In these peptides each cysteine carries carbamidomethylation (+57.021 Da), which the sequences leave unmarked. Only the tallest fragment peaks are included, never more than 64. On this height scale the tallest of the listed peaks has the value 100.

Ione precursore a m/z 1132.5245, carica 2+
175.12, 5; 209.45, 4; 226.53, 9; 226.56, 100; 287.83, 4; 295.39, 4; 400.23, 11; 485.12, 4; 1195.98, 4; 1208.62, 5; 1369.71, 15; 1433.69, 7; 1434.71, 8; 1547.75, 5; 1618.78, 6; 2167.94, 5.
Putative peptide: GTEAGTEANPQGFWGM[Oxidation]LTPQR (confidence 90%)
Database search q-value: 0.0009; Protein: Uncharacterized protein (FOMPIDRAFT_1026069, S8DQ39); Neutral mass: 2263.034 Da; Stretches of unproven order: G1-E7, P10-T18, P19-Q20
Assigned peaks:
175.12, 5 <y1>; 209.45, 4 <?>; 226.53, 9 <?>; 226.56, 100 <?>; 287.83, 4 <?>; 295.39, 4 <?>; 400.23, 11 <y3>; 485.12, 4 <?>; 1195.98, 4 <?>; 1208.62, 5 <?>; 1369.71, 15 <y12-64>; 1433.69, 7 <y12>; 1434.71, 8 <?>; 1547.75, 5 <y13>; 1618.78, 6 <y14>; 2167.94, 5 <?>.

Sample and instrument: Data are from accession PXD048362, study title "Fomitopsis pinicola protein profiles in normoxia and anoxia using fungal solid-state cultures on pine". Species: Fomitopsis pinicola. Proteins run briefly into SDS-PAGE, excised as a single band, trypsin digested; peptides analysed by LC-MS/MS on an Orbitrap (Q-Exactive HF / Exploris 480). Digest: trypsin. Spectra from Orbitrap Exploris 480.